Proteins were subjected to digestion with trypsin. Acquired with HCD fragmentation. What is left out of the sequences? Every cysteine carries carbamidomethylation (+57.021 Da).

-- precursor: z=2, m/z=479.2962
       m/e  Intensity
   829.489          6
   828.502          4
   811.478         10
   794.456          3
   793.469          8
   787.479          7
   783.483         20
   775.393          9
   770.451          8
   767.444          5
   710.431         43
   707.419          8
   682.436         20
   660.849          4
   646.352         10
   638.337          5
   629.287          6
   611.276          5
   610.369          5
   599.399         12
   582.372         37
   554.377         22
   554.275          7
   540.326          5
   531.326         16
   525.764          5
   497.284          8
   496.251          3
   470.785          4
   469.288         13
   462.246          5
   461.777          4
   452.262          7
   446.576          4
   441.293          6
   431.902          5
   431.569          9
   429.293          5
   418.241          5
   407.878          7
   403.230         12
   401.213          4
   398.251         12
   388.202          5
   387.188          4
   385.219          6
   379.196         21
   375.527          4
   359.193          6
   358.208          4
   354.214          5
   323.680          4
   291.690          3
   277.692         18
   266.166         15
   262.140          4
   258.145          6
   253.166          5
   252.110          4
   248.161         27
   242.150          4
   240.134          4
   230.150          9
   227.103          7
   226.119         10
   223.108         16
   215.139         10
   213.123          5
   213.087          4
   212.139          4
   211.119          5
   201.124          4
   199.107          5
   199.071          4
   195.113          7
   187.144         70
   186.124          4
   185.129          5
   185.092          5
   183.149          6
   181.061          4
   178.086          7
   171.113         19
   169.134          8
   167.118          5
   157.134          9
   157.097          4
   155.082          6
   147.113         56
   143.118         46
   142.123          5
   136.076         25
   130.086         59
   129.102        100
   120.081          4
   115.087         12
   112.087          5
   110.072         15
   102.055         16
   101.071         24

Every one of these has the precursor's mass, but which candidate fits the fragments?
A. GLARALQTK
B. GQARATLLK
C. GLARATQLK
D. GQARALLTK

It is A, GLARALQTK. b and y ions matched in the spectrum: 11 for A, 2 for B, 7 for C and 4 for D.

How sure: 99%
Matched peaks:
imm. Q 101.071
imm. R-NH3 112.087
y1-H2O 129.102
y1-NH3 130.086
a2 143.118
y1 147.113
b2 171.113
y2-H2O 230.150
b3 242.150
y2 248.161
b6++ 291.690
y3-H2O 358.208
y3-NH3 359.193
b4 398.251
a5 441.293
b5-NH3 452.262
b5 469.288
parent-NH3++ 470.785
a6 554.377
b6 582.372
a7 682.436
b7 710.431
y7-NH3 770.451
a8 783.483
y7 787.479
b8-H2O 793.469
b8-NH3 794.456
b8 811.478